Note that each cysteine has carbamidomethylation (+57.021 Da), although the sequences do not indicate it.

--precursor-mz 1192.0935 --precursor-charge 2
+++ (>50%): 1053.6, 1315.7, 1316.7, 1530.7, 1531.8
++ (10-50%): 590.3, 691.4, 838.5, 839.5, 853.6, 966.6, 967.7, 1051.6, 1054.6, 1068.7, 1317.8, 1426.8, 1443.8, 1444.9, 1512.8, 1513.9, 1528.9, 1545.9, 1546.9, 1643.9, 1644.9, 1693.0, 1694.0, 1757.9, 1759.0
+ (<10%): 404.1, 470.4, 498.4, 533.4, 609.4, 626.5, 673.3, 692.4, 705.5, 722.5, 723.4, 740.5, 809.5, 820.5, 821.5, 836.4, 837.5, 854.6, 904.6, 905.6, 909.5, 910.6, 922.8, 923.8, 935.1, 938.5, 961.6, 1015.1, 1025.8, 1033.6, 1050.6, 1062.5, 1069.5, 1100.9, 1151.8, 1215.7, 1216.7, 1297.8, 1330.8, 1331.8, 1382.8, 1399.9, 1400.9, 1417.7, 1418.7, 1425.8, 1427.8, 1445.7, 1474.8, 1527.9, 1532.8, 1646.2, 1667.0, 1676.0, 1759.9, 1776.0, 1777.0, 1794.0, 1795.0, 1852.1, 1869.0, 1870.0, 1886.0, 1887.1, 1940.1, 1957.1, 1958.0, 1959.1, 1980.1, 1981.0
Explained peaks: 533.4 (y5+), 590.3 (y6+ +G), 691.4 (y7+ +T), 838.5 (y8+ +F), 909.5 (y9+ +A), 966.6 (y10+ +G), 1053.6 (y11+ +S), 1315.7 (y13+ +FD), 1443.8 (y14+ +Q), 1530.7 (y15+ +S), 1643.9 (y16+ +L), 1757.9 (y17+ +N), 1886.0 (y18+ +Q), 1957.1 (y19+ +A), 498.4 (b5+), 626.5 (b6+ +Q), 740.5 (b7+ +N), 853.6 (b8+ +L), 1068.7 (b10+ +SQ), 1215.7 (b11+ +F), 1330.8 (b12+ +D), 1417.7 (b13+ +S), 1474.8 (b14+ +G), 1545.9 (b15+ +A), 1693.0 (b16+ +F), 1794.0 (b17+ +T), 1980.1 (b19+ +GE), 820.5 (y8-H2O+), 821.5 (y8-NH3+), 1297.8 (y13-H2O+), 1425.8 (y14-H2O+), 1426.8 (y14-NH3+), 1512.8 (y15-H2O+), 1869.0 (y18-NH3+), 1940.1 (y19-NH3+), 609.4 (b6-NH3+), 722.5 (b7-H2O+), 723.4 (b7-NH3+), 1050.6 (b10-H2O+), 1051.6 (b10-NH3+), 1399.9 (b13-H2O+), 1400.9 (b13-NH3+), 1527.9 (b15-H2O+), 1528.9 (b15-NH3+), 1776.0 (b17-H2O+), 1777.0 (b17-NH3+), 470.4 (a5+), 692.4 (y7+ iso1), 839.5 (y8+ iso1), 854.6 (b8+ iso1), 910.6 (y9+ iso1), 967.7 (y10+ iso1), 1054.6 (y11+ iso1), 1216.7 (b11+ iso1), 1316.7 (y13+ iso1), 1331.8 (b12+ iso1), 1418.7 (b13+ iso1), 1427.8 (y14-NH3+ iso1), 1444.9 (y14+ iso1), 1531.8 (y15+ iso1), 1546.9 (b15+ iso1), 1644.9 (y16+ iso1), 1694.0 (b16+ iso1), 1759.0 (y17+ iso1), 1795.0 (b17+ iso1), 1870.0 (y18-NH3+ iso1), 1887.1 (y18+ iso1), 1958.0 (y19+ iso1)
Suggested sequence: LEIAAQNLSQFDSGAFTGEISGK
Certainty: 0.99
Other candidates: none
Chemical formula: C104H163N27O37 | Monoisotopic mass: 2382.1703 Da | Mass error: +0.9 ppm | Bonds covered: 16 of 22 | Protein match: Triosephosphate isomerase (tpiA, P0C0J6) | Residues whose order the peaks leave open: L1-A4, I20-K23

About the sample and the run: The study's record names Mesomycoplasma hyopneumoniae 232 and Mycoplasma feriruminatoris. Sample details: strain: 232; material: cells; medium: Hayflick medium without glucose with 0.5% sodium pyruvate; time: 48 h growth. Proteins were subjected to digestion with trypsin. Instrument: LTQ Orbitrap Velos; fragmentation: CID. Expect fragment mass errors of up to 0.5 m/z.